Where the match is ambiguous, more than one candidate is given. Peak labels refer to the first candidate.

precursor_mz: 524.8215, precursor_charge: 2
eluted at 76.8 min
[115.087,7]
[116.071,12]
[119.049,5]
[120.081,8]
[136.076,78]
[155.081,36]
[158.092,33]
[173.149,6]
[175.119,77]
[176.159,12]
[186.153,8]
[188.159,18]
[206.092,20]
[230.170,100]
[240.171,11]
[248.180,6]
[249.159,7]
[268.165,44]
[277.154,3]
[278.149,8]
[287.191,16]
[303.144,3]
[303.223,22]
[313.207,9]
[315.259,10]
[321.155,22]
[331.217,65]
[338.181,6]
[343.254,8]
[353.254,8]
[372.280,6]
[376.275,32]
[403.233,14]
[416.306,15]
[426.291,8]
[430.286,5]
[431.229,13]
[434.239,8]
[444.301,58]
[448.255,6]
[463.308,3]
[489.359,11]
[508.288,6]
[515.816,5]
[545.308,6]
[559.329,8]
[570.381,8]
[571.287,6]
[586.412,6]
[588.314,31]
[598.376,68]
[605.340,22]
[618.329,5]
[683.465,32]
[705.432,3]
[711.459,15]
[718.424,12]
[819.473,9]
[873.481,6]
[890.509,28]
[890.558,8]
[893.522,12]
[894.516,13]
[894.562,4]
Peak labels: 175.119 y1 +R, 338.181 y2 +Y, 508.288 y4 +GL, 605.340 y5 +P, 718.424 y6 +L, 331.217 b1 +[TMT6plex]-T, 444.301 b2 +L, 598.376 b4 +PG, 711.459 b5 +L, 158.092 y1-NH3, 321.155 y2-NH3, 434.239 y3-NH3, 588.314 y5-NH3, 426.291 b2-H2O, 303.223 a1, 416.306 a2, 570.381 a4, 683.465 a5, 515.816 parent-H2O^2, 155.081 int. PG, 249.159 int. LY-CO, 268.165 int. LPG, 277.154 int. LY, 431.229 int. PGLY, 136.076 immonium Y, 230.170 intact tag
Plausible peptides: {"[TMT6plex]-TLPGLYR": "99%"}
Molecular formula: C46[13C]4H82N11[15N]O12
Intensity explained: 68%
Residues whose order the peaks leave open: none

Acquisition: Proteins were cut into peptides with trypsin. Tandem mass spectra were obtained on Q Exactive by means of HCD fragmentation.